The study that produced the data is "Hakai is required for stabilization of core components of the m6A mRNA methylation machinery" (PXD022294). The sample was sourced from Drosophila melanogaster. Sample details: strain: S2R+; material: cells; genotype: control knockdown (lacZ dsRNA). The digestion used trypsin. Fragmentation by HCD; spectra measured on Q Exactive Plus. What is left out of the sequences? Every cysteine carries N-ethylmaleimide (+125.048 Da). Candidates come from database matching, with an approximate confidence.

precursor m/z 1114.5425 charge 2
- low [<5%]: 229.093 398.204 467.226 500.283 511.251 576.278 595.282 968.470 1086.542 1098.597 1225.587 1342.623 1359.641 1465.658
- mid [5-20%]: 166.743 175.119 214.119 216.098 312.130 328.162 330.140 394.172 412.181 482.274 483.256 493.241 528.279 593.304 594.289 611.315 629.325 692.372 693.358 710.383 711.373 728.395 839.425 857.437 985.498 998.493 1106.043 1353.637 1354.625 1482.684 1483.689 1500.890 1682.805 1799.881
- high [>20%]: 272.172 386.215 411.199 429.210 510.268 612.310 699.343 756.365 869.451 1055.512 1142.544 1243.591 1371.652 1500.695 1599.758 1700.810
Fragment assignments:
* 175.119 = y1+ +R
* 272.172 = y2+ +P
* 386.215 = y3+ +N
* 612.310 = y5+ +PE
* 699.343 = y6+ +S
* 756.365 = y7+ +G
* 869.451 = y8+ +L
* 998.493 = y9+ +E
* 1055.512 = y10+ +G
* 1142.544 = y11+ +S
* 1243.591 = y12+ +T
* 1371.652 = y13+ +Q
* 1500.695 = y14+ +E
* 1599.758 = y15+ +V
* 1700.810 = y16+ +T
* 1799.881 = y17+ +V
* 214.119 = b2+ +VN
* 328.162 = b3+ +N
* 429.210 = b4+ +T
* 528.279 = b5+ +V
* 629.325 = b6+ +T
* 728.395 = b7+ +V
* 857.437 = b8+ +E
* 985.498 = b9+ +Q
* 1086.542 = b10+ +T
* 1359.641 = b13+ +SGE
* 595.282 = y5-NH3+
* 1225.587 = y12-H2O+
* 1353.637 = y13-H2O+
* 1354.625 = y13-NH3+
* 1482.684 = y14-H2O+
* 1682.805 = y16-H2O+
* 411.199 = b4-H2O+
* 412.181 = b4-NH3+
* 510.268 = b5-H2O+
* 511.251 = b5-NH3+
* 611.315 = b6-H2O+
* 710.383 = b7-H2O+
* 711.373 = b7-NH3+
* 839.425 = b8-H2O+
* 968.470 = b9-NH3+
* 1342.623 = b13-NH3+
* 500.283 = a5+
* 216.098 = internal NT
* 229.093 = internal NN
* 312.130 = internal NNT-H2O
* 330.140 = internal NNT
* 1483.689 = y14-H2O+ isotope
Interpretation: VNNTVTVEQTSGELGSPENPR
Probability: 0.99
Formula: C91H150N28O37 | Matched intensity: 90% | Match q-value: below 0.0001 | Source protein: Short stop, isoform H (shot, A1Z9J3) | Protein positions: 1594-1614 | Organism: Drosophila melanogaster | Stretches of unproven order: V1-N2, P17-E18